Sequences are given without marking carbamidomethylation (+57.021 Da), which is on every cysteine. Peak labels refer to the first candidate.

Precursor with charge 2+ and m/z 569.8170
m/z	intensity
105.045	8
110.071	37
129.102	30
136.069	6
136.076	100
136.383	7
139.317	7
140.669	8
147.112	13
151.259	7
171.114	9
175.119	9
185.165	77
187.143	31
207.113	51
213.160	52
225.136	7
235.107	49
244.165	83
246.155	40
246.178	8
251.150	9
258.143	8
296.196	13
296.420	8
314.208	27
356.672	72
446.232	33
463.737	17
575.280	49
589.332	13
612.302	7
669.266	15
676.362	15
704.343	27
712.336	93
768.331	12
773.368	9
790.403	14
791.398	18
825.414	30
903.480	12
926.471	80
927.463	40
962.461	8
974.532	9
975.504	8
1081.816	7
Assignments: 110.07 [H immonium]; 175.12 [y1]; 185.17 [a2]; 213.16 [b2]; 246.16 [y2]; 251.15 [IH internal]; 296.20 [b3-H2O]; 314.21 [b3]; 356.67 [y6^2+]; 446.23 [y4]; 463.74 [y8^2+]; 575.28 [y5]; 712.34 [y6]; 825.41 [y7]; 926.47 [y8]
Best match: VITIHEAEAR 0.99
PTMs: none | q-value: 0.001 | Source protein: Chemical-damaging agent resistance protein C (BKP66_16655, A0A9Q3QIT7) | Species: Bacillus amyloliquefaciens | Observed mass: 1137.619 Da | Residues whose order the peaks leave open: V1-I2, A7-E8

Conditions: Organism(s): Bacillus amyloliquefaciens. Sample conditions: strain: Ba168 (CGMCC 6462); material: culture supernatant proteins; medium: inorganic nitrogen medium (glucose, ammonium sulfate); time: 72 h; extract: ammonium sulfate precipitate, tryptic digest. Digested with trypsin. Instrument for these spectra: Q Exactive.